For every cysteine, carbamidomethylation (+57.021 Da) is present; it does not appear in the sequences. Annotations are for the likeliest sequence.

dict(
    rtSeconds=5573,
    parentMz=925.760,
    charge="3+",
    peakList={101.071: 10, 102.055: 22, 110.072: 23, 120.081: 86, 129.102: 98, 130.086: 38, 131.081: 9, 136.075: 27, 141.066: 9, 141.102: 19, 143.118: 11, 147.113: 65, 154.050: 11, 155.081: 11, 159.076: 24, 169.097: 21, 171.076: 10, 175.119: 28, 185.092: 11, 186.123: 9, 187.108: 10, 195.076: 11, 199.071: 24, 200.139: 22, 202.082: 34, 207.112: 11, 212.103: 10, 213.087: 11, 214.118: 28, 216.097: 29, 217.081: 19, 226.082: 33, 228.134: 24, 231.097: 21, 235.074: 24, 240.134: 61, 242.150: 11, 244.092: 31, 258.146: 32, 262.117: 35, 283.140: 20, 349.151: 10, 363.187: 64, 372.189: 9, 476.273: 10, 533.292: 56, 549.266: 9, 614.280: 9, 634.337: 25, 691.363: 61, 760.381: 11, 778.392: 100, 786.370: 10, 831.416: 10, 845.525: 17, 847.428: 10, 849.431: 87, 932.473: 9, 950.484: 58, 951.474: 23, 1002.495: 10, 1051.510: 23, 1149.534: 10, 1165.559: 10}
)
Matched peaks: 147.11: y1; 363.19: y3; 476.27: y4; 533.29: y5; 634.34: y6; 691.36: y7; 778.39: y8; 849.43: y9; 950.48: y10; 1051.51: y11; 1165.56: y12; 159.08: b2; 258.15: b3; 372.19: b4; 129.10: y1-18; 130.09: y1-17; 760.38: y8-18; 831.42: y9-18; 932.47: y10-18; 1149.53: y22-18^2; 141.07: b2-18; 240.13: b3-18; 131.08: a2; 169.10: SV-18 internal; 186.12: VN-28 internal; 187.11: SV internal; 199.07: SE-18 internal; 200.14: NI-28 internal; 202.08: NS internal; 213.09: ET-18 internal; 214.12: VN internal; 216.10: NT internal; 217.08: SE internal; 226.08: NE-18 internal; 228.13: NI internal; 231.10: ET internal; 244.09: NE internal; 262.12: FN internal; 349.15: SFN internal; 102.06: Imm-E; 120.08: Imm-F
What it could be:
1. ASVNSETESSFNINENTTASGTGLSEK via the M+1 peak: 90%
Intensity explained: 80%; From protein: mRNA cap guanine-N(7) methyltransferase (RNMT, O43148); Position in protein: 20-46

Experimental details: Species sampled: Homo sapiens. Experimental condition: strain: HUVEC (primary human umbilical vein endothelial cells); material: endothelial cells; treatment: interleukin 1-beta; extract: cytoplasmic fraction; method: Q Exactive, data-dependent acquisition, label-free. Proteins were cut into peptides with trypsin. The method of fragmentation was HCD.